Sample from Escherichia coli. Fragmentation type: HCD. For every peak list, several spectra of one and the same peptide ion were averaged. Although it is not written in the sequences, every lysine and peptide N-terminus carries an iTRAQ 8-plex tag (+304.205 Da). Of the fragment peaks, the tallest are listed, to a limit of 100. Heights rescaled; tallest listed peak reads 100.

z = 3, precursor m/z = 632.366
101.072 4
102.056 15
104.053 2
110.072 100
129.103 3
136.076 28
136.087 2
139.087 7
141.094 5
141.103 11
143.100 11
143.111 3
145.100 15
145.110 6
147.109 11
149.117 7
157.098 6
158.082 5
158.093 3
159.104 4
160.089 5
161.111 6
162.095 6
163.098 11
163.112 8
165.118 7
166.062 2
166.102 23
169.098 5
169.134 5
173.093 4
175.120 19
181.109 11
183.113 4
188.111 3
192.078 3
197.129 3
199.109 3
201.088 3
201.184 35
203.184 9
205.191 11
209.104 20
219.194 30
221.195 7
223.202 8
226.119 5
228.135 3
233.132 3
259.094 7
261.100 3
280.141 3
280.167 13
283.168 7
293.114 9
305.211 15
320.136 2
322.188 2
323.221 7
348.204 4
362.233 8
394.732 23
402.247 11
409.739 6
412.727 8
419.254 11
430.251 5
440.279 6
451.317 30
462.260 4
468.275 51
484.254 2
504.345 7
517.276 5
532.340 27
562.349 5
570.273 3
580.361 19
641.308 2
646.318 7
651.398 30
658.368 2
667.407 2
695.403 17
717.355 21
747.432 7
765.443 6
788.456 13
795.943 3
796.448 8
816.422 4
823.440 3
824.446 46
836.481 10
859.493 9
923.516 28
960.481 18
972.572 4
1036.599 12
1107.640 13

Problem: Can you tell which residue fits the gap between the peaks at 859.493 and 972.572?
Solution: Measured gap 113.079 versus residue mass 113.084: a match to leucine or isoleucine (L/I).

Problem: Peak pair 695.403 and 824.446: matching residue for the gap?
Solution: The peaks are 129.043 apart, matching glutamate (E) with residue mass 129.043.

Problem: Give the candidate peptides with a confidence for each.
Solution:
* GGIYEVLAHAEK [0.99]

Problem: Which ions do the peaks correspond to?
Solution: 102.06 is immonium E, 110.07 is immonium H, 136.08 is immonium Y, 173.09 is int. AE-CO, 181.11 is int. AH-CO, 201.09 is int. AE, 209.10 is int. AH, 280.14 is int. AHA, 293.11 is int. YE, 305.21 is tag ion, 322.19 is int. LAH, 362.23 is b1+, 394.73 is y4++, 419.25 is b2+, 430.25 is y5++, 451.32 is y1+, 504.35 is a3+, 532.34 is b3+, 562.35 is y2-H2O+, 580.36 is y2+, 651.40 is y3+, 658.37 is b10++, 667.41 is a4+, 695.40 is b4+, 788.46 is y4+, 796.45 is a5+, 824.45 is b5+, 859.49 is y5+, 923.52 is b6+, 972.57 is y6+, 1036.60 is b7+, 1107.64 is b8+

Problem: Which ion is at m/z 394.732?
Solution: The peak at m/z 394.732 is y4++: the last 4 residues (HAEK), charge 2+.

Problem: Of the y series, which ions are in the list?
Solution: y1, y2, y3, y4, y5 and y6.

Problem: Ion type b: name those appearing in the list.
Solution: b1, b2, b3, b4, b5, b6, b7, b8 and b10.

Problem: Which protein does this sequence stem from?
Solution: D-serine dehydratase (dsdA, P00926), residues 121 to 132.